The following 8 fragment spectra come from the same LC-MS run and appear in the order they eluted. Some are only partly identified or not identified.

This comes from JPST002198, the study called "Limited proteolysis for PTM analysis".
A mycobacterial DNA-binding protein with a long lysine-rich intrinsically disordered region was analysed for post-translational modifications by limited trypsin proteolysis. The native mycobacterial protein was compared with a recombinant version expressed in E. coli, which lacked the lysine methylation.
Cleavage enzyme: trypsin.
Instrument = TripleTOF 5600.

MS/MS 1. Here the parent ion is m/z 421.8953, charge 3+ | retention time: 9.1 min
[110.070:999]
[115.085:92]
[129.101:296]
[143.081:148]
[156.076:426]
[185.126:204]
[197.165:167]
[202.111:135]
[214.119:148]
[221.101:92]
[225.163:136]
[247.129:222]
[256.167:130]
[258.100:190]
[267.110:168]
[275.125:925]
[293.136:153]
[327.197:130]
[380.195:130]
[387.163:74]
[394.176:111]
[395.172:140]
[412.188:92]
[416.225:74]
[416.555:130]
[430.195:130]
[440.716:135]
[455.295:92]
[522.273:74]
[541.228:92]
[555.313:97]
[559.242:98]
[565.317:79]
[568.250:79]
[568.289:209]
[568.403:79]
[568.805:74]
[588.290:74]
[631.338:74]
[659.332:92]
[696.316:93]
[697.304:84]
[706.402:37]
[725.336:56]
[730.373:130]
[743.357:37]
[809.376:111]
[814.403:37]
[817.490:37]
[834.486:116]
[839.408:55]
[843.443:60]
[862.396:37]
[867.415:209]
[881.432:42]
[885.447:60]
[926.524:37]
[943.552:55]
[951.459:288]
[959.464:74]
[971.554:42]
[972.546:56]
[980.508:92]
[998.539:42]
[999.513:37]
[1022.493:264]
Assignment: unassigned

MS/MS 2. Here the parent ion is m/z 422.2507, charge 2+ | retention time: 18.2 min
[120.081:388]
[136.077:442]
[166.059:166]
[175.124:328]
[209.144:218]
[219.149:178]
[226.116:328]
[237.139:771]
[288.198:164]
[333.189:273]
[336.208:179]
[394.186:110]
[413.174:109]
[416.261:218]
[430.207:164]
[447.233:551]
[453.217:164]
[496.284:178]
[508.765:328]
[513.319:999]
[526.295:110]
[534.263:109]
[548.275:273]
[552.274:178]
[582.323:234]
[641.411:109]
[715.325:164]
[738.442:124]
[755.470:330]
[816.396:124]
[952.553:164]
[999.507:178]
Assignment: none found

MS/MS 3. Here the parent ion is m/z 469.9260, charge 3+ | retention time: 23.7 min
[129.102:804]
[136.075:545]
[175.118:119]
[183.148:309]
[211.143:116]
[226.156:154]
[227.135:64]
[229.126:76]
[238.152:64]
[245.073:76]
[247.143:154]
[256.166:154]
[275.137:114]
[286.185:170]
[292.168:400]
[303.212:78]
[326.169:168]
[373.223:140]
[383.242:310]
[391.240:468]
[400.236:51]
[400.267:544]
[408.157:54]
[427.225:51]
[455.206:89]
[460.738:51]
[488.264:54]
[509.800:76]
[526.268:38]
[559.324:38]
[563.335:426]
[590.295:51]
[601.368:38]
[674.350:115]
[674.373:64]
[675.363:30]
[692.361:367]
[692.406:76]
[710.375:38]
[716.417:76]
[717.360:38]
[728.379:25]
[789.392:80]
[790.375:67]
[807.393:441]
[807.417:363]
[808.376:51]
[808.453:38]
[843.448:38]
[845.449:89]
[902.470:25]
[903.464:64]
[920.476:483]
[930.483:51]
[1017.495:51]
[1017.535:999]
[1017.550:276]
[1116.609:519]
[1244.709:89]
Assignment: YKVPLDEYPKR
Assignment confidence: 99%
Other possibilities: none in contention
Cleavages seen: 10 of 10
Peak annotations: 175.118 -> y1 +R; 303.212 -> y2 +K; 400.267 -> y3 +P; 563.335 -> y4 +Y; 692.361 -> y5 +E; 807.393 -> y6 +D; 920.476 -> y7 +L; 460.738 -> y7++; 1017.535 -> y8 +P; 1116.609 -> y9 +V; 1244.709 -> y10 +K; 292.168 -> b2 +YK; 391.240 -> b3 +V; 601.368 -> b5 +PL; 845.449 -> b7 +DE; 286.185 -> y2-NH3; 383.242 -> y3-NH3; 674.373 -> y5-H2O; 789.392 -> y6-H2O; 790.375 -> y6-NH3; 902.470 -> y7-H2O; 903.464 -> y7-NH3; 275.137 -> b2-NH3; 373.223 -> b3-H2O; 183.148 -> int(PL-CO); 211.143 -> int(PL); 226.156 -> int(PK); 326.169 -> int(PLD); 136.075 -> Imm-Y

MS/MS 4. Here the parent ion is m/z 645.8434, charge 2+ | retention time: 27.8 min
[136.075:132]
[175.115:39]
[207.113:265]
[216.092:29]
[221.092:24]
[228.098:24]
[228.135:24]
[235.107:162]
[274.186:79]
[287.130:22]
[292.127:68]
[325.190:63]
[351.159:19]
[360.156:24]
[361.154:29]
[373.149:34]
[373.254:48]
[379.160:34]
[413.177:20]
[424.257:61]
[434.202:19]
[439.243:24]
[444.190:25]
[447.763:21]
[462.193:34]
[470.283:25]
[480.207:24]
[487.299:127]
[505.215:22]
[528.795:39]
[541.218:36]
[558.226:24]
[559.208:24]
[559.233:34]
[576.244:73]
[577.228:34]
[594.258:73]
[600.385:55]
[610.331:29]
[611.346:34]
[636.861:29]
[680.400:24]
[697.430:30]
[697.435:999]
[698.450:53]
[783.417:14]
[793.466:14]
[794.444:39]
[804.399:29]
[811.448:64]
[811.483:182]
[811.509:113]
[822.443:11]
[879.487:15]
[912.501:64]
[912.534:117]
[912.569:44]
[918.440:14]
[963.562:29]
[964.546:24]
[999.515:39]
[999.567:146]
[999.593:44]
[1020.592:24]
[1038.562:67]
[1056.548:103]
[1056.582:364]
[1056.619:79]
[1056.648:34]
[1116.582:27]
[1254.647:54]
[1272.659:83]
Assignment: AYGSTNPINVVR
Assignment confidence: 99%
Other possibilities: none in contention
Cleavages seen: 11 of 11
Peak annotations: 274.186 -> y2 +VR; 373.254 -> y3 +V; 487.299 -> y4 +N; 600.385 -> y5 +I; 697.435 -> y6 +P; 811.483 -> y7 +N; 912.534 -> y8 +T; 999.567 -> y9 +S; 1056.582 -> y10 +G; 528.795 -> y10++; 610.331 -> y11++ +Y; 235.107 -> b2 +AY; 292.127 -> b3 +G; 379.160 -> b4 +S; 480.207 -> b5 +T; 594.258 -> b6 +N; 804.399 -> b8 +PI; 918.440 -> b9 +N; 1116.582 -> b11 +VV; 680.400 -> y6-NH3; 794.444 -> y7-NH3; 447.763 -> y8-H2O++; 1038.562 -> y10-H2O; 361.154 -> b4-H2O; 462.193 -> b5-H2O; 576.244 -> b6-H2O; 577.228 -> b6-NH3; 207.113 -> a2; 221.092 -> int(YG); 228.135 -> int(IN); 325.190 -> int(NPI); 424.257 -> int(PINV); 136.075 -> Imm-Y

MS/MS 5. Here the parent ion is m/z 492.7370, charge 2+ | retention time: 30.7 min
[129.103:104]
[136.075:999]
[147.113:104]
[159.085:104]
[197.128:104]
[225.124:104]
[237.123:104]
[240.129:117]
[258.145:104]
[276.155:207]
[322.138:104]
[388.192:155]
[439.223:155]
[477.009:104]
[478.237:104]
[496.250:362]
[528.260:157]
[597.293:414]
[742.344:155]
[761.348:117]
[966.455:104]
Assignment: [Gln->pyro-Glu]-QLYTGYEK
Assignment confidence: 99%
Other possibilities: none in contention
Cleavages seen: 6 of 7
Peak annotations: 147.113 -> y1 +K; 276.155 -> y2 +E; 439.223 -> y3 +Y; 496.250 -> y4 +G; 597.293 -> y5 +T; 225.124 -> b2 +[Gln->pyro-Glu]-QL; 388.192 -> b3 +Y; 129.103 -> y1-H2O; 258.145 -> y2-H2O; 478.237 -> y4-H2O; 742.344 -> y6-H2O; 528.260 -> b5-H2O; 197.128 -> a2; 136.075 -> Imm-Y

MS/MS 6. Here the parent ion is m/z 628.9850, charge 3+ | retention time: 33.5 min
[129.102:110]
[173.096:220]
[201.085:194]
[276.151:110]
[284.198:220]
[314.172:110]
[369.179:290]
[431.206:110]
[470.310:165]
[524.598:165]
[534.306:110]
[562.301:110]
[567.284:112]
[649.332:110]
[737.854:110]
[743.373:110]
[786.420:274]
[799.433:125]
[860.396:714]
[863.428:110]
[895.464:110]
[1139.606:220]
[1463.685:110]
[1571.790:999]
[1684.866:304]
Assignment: AELPGVDPDKDVDIM[Oxidation]VR
Assignment confidence: 90%
Other possibilities: none in contention
Cleavages seen: 6 of 16
Peak annotations: 534.306 -> y4; 649.332 -> y5 +D; 863.428 -> y7 +DV; 737.854 -> y13++; 1571.790 -> y14 +P; 524.598 -> y14+++; 1684.866 -> y15 +L; 201.085 -> b2 +AE; 314.172 -> b3 +L; 470.310 -> y4-CH4SO; 799.433 -> y7-CH4SO; 1139.606 -> y10-CH4SO; 173.096 -> a2; 369.179 -> int(PGVD)

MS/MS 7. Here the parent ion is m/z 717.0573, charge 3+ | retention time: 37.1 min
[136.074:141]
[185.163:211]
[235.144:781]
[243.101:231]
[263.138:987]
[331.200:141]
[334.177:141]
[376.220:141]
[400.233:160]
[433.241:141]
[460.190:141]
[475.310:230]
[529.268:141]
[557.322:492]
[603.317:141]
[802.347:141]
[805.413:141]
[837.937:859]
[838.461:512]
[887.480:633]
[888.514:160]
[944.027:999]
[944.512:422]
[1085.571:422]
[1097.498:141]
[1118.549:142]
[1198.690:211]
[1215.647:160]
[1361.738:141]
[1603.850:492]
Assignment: YVIVAGNAYLGDKVEPELAK
Assignment confidence: 90%
Other possibilities: none in contention
Cleavages seen: 8 of 19
Peak annotations: 557.322 -> y5; 1085.571 -> y10; 1198.690 -> y11 +L; 1361.738 -> y12 +Y; 1603.850 -> y15 +GNA; 837.937 -> y16++ +A; 887.480 -> y17++ +V; 944.027 -> y18++ +I; 263.138 -> b2 +YV; 376.220 -> b3 +I; 235.144 -> a2; 334.177 -> int(YLG); 136.074 -> Imm-Y

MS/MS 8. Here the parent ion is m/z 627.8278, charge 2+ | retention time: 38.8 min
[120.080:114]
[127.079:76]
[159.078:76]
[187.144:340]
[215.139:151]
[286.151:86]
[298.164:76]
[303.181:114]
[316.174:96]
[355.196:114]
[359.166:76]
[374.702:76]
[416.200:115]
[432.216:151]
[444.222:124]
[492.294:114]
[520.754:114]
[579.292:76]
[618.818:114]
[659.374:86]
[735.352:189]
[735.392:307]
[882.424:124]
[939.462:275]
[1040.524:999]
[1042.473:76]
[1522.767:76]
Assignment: TIASPAQPGEAGR
Assignment confidence: 80%
Other possibilities: none of these (20%)
Peak annotations: 303.181 -> y3 +AGR; 432.216 -> y4 +E; 1040.524 -> y11; 520.754 -> y11++; 215.139 -> b2 +TI; 286.151 -> y3-NH3; 355.196 -> b4-H2O; 187.144 -> a2; 618.818 -> parent-H2O++